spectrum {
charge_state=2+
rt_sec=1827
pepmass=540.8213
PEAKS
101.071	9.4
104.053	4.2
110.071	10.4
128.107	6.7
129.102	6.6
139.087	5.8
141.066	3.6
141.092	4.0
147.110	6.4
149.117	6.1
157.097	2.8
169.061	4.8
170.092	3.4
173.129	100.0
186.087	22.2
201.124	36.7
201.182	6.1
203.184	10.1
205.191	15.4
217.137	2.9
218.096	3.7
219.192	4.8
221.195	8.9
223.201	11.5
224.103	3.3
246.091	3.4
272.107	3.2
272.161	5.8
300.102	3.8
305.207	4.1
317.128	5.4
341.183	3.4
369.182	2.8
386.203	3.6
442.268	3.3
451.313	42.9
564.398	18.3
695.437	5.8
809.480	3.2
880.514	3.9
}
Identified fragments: 451.31 y1 +K[iTRAQ8plex], 564.40 y2 +I, 695.44 y3 +M, 809.48 y4 +N, 880.51 y5 +A, 201.12 b2 +TV, 272.16 b3 +A, 386.20 b4 +N, 173.13 a2, 186.09 AN internal, 246.09 NM internal, 104.05 immonium M
Candidate sequences:
1. TVANMIK[iTRAQ8plex]	0.98
PTMs: an iTRAQ 8-plex tag on K7
Molecular formula: C40[13C]7H85N12[15N]O13S
Calculated monoisotopic mass: 1079.6316 Da
Error: -3.3 ppm
Bond coverage: 5 of 6
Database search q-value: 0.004
Measured neutral mass: 1079.628 Da

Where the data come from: Organism of origin: Capra hircus. Experimental condition: strain: Anhui white goat; material: ovary; itraq mix: prepubertal and pubertal ovaries. enzyme=trypsin. The instrument used was Q Exactive HF.